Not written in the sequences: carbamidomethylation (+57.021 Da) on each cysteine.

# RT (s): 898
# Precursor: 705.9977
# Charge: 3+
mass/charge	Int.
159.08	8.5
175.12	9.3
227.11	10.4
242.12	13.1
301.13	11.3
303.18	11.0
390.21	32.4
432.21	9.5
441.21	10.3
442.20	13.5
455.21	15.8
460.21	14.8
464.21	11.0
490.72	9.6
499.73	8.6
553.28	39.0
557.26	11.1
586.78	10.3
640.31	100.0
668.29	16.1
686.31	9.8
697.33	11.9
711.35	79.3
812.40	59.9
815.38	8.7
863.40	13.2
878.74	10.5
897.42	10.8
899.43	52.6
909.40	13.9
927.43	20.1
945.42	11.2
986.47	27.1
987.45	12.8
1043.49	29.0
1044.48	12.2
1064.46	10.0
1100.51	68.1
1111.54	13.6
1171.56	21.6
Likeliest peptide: EDKSPETGTAGGSSTASYSAGR
Certainty: confident, 99%
Other contenders: n/a
Molecular formula: C84H134N26O38
Bond coverage: 15 of 21
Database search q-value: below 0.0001
From protein: Biorientation of chromosomes in cell division protein 1-like 1 (BOD1L1, Q8NFC6)
Protein positions: 2472-2493
Taxon: Homo sapiens
Residues whose order the peaks leave open: E1-S4, T7-T9, A20-G21
Fragment annotation:
175.12  y1
303.18  y3
390.21  y4
553.28  y5
640.31  y6
711.35  y7
812.40  y8
899.43  y9
986.47  y10
1043.49  y11
1100.51  y12
1171.56  y13
460.21  b4
557.26  b5
686.31  b6
945.42  b9
441.21  y9-H2O 2+
863.40  y19-H2O 2+
927.43  y20-H2O 2+
442.20  b4-H2O
668.29  b6-H2O
464.21  b9-H2O 2+
499.73  b10-H2O 2+
159.08  int TG
227.11  int PE

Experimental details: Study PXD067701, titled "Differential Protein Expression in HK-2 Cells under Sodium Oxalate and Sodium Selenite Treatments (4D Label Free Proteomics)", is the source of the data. Taxon: Homo sapiens. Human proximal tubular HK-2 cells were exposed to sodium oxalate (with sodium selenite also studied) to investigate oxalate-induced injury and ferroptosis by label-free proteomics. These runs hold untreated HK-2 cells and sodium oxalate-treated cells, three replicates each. Sample conditions: strain: HK-2; material: cells. Enzyme: trypsin. The spectra come from Q Exactive, and fragmentation was by HCD.